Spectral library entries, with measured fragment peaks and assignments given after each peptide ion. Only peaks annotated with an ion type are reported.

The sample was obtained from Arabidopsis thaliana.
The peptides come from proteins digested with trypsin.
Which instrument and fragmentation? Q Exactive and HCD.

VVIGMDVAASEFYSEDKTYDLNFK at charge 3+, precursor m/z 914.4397
```text
199.144: 100% <b2>
213.161: 5% <VI internal>
247.076: 5% <MD internal>
270.182: 5% <VIG internal>
286.141: 4% <DVA internal>
294.181: 9% <y2>
304.096: 10% <GMD internal>
312.229: 8% <b3>
369.249: 10% <b4>
403.167: 6% <GMDV internal>
408.224: 8% <y3>
417.181: 18% <IGMD internal>
500.290: 6% <b5>
521.310: 12% <y4>
615.321: 5% <b6>
636.335: 5% <y5>
714.383: 5% <b7>
761.862: 5% <y12(2+)>
762.360: 6% <y12(2+) M+1>
835.392: 7% <y13(2+)>
848.398: 21% <y22(3+)>
881.411: 5% <y23(3+)>
899.911: 8% <y14(2+)>
900.445: 6% <y7>
908.447: 6% <p-H2O(3+)>
943.422: 17% <y15(2+)>
978.945: 23% <y16(2+)>
1014.464: 50% <y17(2+)>
1014.969: 69% <y17(2+) M+1>
1028.545: 8% <y8>
1064.002: 25% <y18(2+)>
1121.512: 39% <y19(2+)>
1187.039: 15% <y20(2+)>
1215.547: 75% <y21(2+)>
1272.088: 66% <y22(2+)>
1359.643: 11% <y11>
1522.705: 12% <y12>
1669.793: 9% <y13>
1885.860: 5% <y15>
1886.863: 10% <y15 M+1>
```
Estimated confidence: very strong

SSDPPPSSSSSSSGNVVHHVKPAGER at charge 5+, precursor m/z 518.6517
```text
272.088: 51% <b3-H2O>
290.097: 40% <b3>
387.150: 36% <b4>
467.254: 27% <y13(3+)>
484.203: 41% <b5>
496.266: 58% <y14(3+)>
515.049: 34% <p-H2O(5+)>
515.248: 44% <p-NH3(5+)>
515.779: 52% <y9(2+)>
525.278: 91% <y15(3+)>
525.610: 100% <y15(3+) M+1>
529.271: 72% <y5>
554.286: 76% <y16(3+)>
583.295: 68% <y17(3+)>
612.310: 33% <y18(3+)>
641.319: 50% <y19(3+)>
670.327: 25% <y20(3+)>
700.381: 53% <y13(2+)>
735.037: 37% <y22(3+)>
743.898: 66% <y14(2+)>
787.411: 47% <y15(2+)>
787.910: 61% <y15(2+) M+1>
830.926: 39% <y16(2+)>
```
Estimated confidence: very strong

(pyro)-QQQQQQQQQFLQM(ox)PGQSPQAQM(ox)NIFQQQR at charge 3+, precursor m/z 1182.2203
```text
257.125: 23% <QQ internal>
283.140: 8% <PGQ internal>
303.178: 27% <y2>
351.132: 9% <b3-NH3>
368.157: 34% <b3>
370.172: 18% <PGQS internal>
385.184: 16% <QQQ internal>
431.237: 24% <y3>
496.217: 20% <b4>
513.242: 13% <QQQQ internal>
559.295: 26% <y4>
607.251: 9% <b5-NH3>
624.274: 25% <b5>
706.364: 40% <y5>
752.332: 29% <b6>
752.872: 41% <y12(2+)>
796.386: 35% <y13(2+)>
880.395: 31% <b7>
888.928: 10% <y15(2+)>
905.458: 9% <y16-CH4SO(2+)>
928.941: 14% <y16-NH3(2+)>
933.494: 10% <y7>
937.455: 100% <y16(2+)>
990.431: 8% <b8-H2O>
1008.450: 19% <b8>
1010.976: 22% <y17(2+)>
1075.004: 15% <y18(2+)>
1080.525: 27% <y8>
1136.511: 23% <b9>
1176.548: 10% <p-NH3(3+)>
1208.590: 16% <y9>
1266.561: 13% <b10-NH3>
1279.609: 16% <y10>
1283.582: 38% <b10>
1504.728: 43% <y12>
1591.754: 18% <y13>
1671.754: 24% <b13>
1873.894: 16% <y16>
```
Estimated confidence: very strong

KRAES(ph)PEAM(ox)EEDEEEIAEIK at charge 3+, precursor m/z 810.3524
```text
260.197: 58% <y2>
285.202: 10% <b2>
371.228: 14% <y3-H2O>
389.239: 18% <y3>
390.704: 16% <b7-H3PO4(2+)>
426.223: 26% <b8-H3PO4(2+)>
439.692: 25% <b7(2+)>
460.277: 41% <y4>
475.211: 28% <b8(2+)>
485.283: 24% <b4>
499.739: 30% <b9-H3PO4(2+)>
548.728: 39% <b9(2+)>
554.304: 59% <b5-H3PO4>
564.261: 20% <b10-H3PO4(2+)>
573.359: 25% <y5>
613.250: 26% <b10(2+)>
628.783: 20% <b11-H3PO4(2+)>
652.276: 11% <b5>
677.770: 40% <b11(2+)>
686.298: 12% <b12-H3PO4(2+)>
686.797: 15% <b12-H3PO4(2+) M+1>
702.403: 28% <y6>
740.821: 12% <y12(2+)>
750.812: 10% <b13-H3PO4(2+)>
777.690: 100% <p-H3PO4(3+)>
780.405: 23% <b7-H3PO4>
789.020: 57% <p-CH4SO(3+)>
799.802: 13% <b13(2+)>
804.349: 57% <p-H2O(3+)>
831.446: 35% <y7>
851.438: 19% <b8-H3PO4>
864.331: 14% <b14(2+)>
878.375: 24% <b7>
879.853: 11% <b15-H3PO4(2+)>
889.388: 35% <y15(2+)>
928.848: 22% <b15(2+)>
936.395: 12% <b16-H3PO4(2+)>
949.415: 24% <b8>
960.490: 31% <y8>
985.394: 12% <b16(2+)>
1020.902: 10% <b17(2+)>
1021.413: 15% <b17(2+) M+1>
1036.440: 13% <b18-H3PO4(2+)>
1075.516: 70% <y9>
1085.428: 26% <b18(2+)>
1141.969: 10% <b19(2+)>
1204.558: 51% <y10>
1333.600: 54% <y11>
1480.637: 15% <y12>
```
Estimated confidence: very strong